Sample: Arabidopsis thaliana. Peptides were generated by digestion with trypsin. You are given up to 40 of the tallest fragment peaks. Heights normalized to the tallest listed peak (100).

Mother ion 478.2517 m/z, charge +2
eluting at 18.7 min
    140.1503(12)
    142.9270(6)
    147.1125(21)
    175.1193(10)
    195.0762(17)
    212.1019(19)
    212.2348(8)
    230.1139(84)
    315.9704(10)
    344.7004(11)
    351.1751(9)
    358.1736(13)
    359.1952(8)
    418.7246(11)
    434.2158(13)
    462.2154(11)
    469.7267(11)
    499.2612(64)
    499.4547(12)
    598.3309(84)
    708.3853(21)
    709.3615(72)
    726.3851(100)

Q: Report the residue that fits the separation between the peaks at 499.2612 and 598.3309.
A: Difference 99.0697, in line with valine (V) (residue mass 99.0684).

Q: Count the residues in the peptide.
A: It contains 9 residues.

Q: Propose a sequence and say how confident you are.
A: TQQVGGHTK
Probability correct: 99%

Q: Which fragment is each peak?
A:
* 147.1125 = y1
* 499.2612 = y5
* 598.3309 = y6
* 726.3851 = y7
* 230.1139 = b2
* 358.1736 = b3
* 708.3853 = y7-H2O
* 709.3615 = y7-NH3
* 418.7246 = y8-H2O++
* 212.1019 = b2-H2O
* 351.1751 = internal VGGH